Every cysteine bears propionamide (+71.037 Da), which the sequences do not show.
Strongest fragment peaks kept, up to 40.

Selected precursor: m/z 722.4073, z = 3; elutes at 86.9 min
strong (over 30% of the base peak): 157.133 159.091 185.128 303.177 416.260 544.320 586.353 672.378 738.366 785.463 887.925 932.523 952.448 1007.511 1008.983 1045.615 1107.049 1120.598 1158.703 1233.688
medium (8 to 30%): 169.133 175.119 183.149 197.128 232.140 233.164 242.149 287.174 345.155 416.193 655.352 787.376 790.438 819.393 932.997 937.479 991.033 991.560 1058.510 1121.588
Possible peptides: {"ALVQTEDHLLLFLQQLAGR": 0.99}
Mods: none; Elemental formula: C98H161N27O28; Calculated mass: 2164.2004 Da; Intensity explained: 54%; Organism: Bos taurus; Observed mass: 2164.200 Da; Order not fixed by the main ion series: A1-L2, V3-L9
Labelled peaks:
mz,ion
157.133,a2
175.119,y1
185.128,b2
232.140,y2
242.149,LQ internal
303.177,y3
416.260,y4
544.320,y5
655.352,y6-NH3
672.378,y6
785.463,y7
932.523,y8
932.997,y16-NH3²⁺
1007.511,b9
1045.615,y9
1120.598,b10
1158.703,y10
1233.688,b11

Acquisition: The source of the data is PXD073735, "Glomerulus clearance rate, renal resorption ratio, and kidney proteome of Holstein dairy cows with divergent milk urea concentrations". Sample: Bos taurus. The sample: strain: German Holstein; material: kidney cortex and medulla; medium: total mixed ration, 15% crude protein. The peptides result from digestion with trypsin. Analysis was carried out on Q Exactive HF.